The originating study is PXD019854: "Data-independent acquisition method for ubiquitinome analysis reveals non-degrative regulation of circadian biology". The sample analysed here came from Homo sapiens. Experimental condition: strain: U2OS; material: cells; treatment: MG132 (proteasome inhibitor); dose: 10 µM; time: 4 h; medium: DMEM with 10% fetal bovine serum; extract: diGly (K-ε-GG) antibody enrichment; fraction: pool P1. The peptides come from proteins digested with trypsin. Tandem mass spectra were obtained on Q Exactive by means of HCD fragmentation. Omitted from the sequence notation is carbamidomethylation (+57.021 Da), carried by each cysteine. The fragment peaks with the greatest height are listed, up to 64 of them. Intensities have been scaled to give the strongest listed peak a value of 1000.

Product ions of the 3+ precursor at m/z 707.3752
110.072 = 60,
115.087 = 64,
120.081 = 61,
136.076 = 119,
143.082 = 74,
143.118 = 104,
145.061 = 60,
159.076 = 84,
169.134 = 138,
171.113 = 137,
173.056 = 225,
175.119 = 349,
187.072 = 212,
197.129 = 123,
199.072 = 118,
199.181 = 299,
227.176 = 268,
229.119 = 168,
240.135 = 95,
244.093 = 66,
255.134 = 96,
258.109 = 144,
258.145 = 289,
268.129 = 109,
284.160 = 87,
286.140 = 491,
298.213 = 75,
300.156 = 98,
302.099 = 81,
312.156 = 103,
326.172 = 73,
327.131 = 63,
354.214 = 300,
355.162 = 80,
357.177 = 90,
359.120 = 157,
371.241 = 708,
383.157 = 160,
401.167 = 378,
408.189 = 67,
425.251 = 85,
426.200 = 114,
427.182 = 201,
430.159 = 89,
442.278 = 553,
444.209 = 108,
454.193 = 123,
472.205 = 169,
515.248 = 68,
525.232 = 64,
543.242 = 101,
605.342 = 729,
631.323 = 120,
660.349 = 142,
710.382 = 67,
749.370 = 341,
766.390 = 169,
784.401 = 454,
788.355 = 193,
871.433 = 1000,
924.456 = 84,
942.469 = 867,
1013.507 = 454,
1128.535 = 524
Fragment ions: 175.12: y1 +R, 788.36: y7, 749.37: y13²⁺, 227.18: b2 +LL, 298.21: b3 +A, 199.18: a2
Top hit: LLAEPVPGIK[+114.0429]AEPDESNAR 0.90
Modified residues: a diglycine remnant of ubiquitin on K10
Chemical formula: C91H150N26O32
Explained intensity: 11%
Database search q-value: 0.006
Measured neutral mass: 2119.104 Da